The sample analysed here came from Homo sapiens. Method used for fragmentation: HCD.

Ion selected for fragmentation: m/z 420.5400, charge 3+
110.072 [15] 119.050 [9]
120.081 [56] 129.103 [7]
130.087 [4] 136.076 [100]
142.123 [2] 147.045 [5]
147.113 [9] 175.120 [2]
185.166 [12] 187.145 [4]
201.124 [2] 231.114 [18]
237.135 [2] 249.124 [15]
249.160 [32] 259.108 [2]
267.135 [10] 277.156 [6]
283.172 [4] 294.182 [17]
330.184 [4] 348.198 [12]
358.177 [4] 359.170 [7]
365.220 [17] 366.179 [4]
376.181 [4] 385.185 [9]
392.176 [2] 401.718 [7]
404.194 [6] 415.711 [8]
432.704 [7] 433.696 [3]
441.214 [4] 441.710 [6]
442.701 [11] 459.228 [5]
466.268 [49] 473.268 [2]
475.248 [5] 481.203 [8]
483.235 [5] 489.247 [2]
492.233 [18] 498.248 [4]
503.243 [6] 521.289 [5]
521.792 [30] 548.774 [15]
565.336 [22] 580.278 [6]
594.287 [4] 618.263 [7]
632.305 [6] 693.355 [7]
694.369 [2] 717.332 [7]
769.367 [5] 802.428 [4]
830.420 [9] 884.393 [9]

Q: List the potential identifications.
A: YLVDHEVHFT
Probability: 0.99
Next best: none found

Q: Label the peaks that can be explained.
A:
136.076: imm. Y
120.081: imm. F
249.160: a2
492.233: y8^2
110.072: imm. H
249.124: y2-H2O
548.774: y9^2
442.701: y7^2
267.135: y2
385.185: y6^2
884.393: y7
481.203: int(VDHE)
404.194: y3
277.156: b2
632.305: y5
769.367: y6
483.235: y8-H2O^2
376.181: y6-H2O^2
366.179: int(HEV)
433.696: y7-H2O^2
237.135: int(VH)

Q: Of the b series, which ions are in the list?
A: b2.

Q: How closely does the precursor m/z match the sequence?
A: Error -0.1 ppm vs. calculated m/z 420.5400.